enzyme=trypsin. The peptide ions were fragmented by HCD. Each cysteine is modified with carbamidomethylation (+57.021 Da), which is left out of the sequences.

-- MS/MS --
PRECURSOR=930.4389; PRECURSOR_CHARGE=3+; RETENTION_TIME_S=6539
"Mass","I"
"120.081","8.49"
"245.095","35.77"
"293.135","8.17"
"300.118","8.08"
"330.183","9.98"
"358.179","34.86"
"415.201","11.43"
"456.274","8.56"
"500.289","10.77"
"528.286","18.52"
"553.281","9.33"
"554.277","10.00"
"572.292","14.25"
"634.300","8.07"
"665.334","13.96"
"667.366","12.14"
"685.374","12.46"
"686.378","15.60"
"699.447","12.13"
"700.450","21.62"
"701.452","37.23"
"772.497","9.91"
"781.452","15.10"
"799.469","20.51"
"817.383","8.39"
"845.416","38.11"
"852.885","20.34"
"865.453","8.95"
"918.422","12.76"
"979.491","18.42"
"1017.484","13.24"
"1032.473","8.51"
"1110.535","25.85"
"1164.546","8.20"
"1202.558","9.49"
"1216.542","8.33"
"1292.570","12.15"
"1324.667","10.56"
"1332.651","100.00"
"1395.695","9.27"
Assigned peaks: y2+ 293.135; y6+ 665.334; y8+ 865.453; y9+ 979.491; y10+ 1110.535; y12+ 1324.667; y13+ 1395.695; b6+ 634.300; F immonium 120.081
Peptide: VAGCFVSTGTGGGNEATIMNSLSTLAHH, probability 90%
Mods: only the fixed ones; Elemental formula: C116H185N35O41S2; Monoisotopic mass: 2788.2909 Da; Mass error: +1.4 ppm; Share of listed intensity explained: 16%; Observed mass: 2788.295 Da; Termini: one end was not made by the enzyme; Stretches of unproven order: V1-V6, S7-E15, T17-I18, S21-L22, S23-A26